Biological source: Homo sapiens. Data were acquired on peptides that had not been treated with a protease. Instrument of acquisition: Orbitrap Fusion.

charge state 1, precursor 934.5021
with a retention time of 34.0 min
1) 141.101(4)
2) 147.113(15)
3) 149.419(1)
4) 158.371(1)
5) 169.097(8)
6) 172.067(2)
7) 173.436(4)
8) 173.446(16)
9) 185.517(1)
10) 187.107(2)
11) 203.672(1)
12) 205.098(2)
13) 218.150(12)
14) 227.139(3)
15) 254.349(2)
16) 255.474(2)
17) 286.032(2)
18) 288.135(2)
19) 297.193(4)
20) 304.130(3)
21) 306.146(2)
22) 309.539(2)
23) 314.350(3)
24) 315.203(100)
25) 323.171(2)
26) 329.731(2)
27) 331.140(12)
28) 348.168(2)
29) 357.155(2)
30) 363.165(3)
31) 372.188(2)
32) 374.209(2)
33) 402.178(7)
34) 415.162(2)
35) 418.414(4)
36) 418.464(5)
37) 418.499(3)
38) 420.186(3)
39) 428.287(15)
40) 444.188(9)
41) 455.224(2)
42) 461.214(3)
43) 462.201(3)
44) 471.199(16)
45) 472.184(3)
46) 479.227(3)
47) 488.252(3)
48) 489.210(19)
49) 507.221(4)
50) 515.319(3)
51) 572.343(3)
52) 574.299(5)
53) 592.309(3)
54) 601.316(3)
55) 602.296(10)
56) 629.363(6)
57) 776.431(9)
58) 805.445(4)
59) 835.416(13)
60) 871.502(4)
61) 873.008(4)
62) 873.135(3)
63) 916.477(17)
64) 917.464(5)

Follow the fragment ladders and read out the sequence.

The precursor is at m/z 934.5021, its charge is 1+, and its neutral mass is 933.495 Da.

y-ion series, C-terminus onward, starting at 19.018 (water plus a proton):
y1 147.113: +128.095 = K
y2 218.150: +71.037 = A
y3 315.203: +97.053 = P
y4 428.287: +113.084 = L/I
y5 515.319: +87.032 = S
y6 572.343: +57.024 = G
y7 629.363: +57.020 = G
y8 776.431: +147.068 = F
Remainder from the last y ion to MH+: 158.07 = a gap (could be A + S, or G + T, in either order)

b ladder from the N-terminus, baseline proton = 1.007:
b 306.146: +305.139 = an unassigned stretch
b 363.165: +57.019 = G
b 420.186: +57.021 = G
b 507.221: +87.035 = S

So far the sequence reads <gap 158.07>FGGSLPAK, with masses in place of the unread parts. L stands for leucine or isoleucine, which have the same mass.

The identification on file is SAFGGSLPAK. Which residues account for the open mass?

158.07 Da is SA, whose residues add up to 158.069.
The whole peptide comes to 933.492 Da, against 933.495 measured.

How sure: 99%
Fragment annotation: 147.113: y(1), 218.150: y(2), 315.203: y(3), 428.287: y(4), 515.319: y(5), 572.343: y(6), 629.363: y(7), 776.431: y(8), 306.146: b(3), 363.165: b(4), 420.186: b(5), 507.221: b(6), 297.193: y(3)-H2O, 402.178: b(5)-H2O, 489.210: b(6)-H2O, 602.296: b(7)-H2O, 479.227: a(6), 141.101: int PA-CO, 169.097: int PA, 205.098: int FG